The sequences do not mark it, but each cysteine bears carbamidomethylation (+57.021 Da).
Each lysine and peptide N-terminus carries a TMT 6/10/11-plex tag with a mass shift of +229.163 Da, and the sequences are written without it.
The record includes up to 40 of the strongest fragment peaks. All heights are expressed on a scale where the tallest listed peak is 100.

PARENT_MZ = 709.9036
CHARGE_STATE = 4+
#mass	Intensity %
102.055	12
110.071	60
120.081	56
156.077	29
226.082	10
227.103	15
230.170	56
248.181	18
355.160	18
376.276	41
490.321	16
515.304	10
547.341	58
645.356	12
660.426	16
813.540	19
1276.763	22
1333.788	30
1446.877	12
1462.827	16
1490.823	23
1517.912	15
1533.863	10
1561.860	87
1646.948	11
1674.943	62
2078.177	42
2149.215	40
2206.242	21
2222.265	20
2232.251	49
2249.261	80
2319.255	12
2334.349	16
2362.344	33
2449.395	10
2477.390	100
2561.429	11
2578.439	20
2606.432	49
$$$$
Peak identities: -
First choice: no peptide assigned
Precursor neutral mass: 2835.585 Da

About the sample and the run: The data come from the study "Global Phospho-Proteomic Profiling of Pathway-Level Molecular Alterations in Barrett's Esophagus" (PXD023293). The sample analysed here came from Homo sapiens. The sample: material: esophageal biopsy; multiplexed: Barrett's esophagus, paired adjacent normal and non-Barrett's control biopsies. Proteolytic enzyme: trypsin. Instrument used: Q Exactive HF-X. Fragment peaks have been charge-reduced to 1+ wherever their charge could be determined.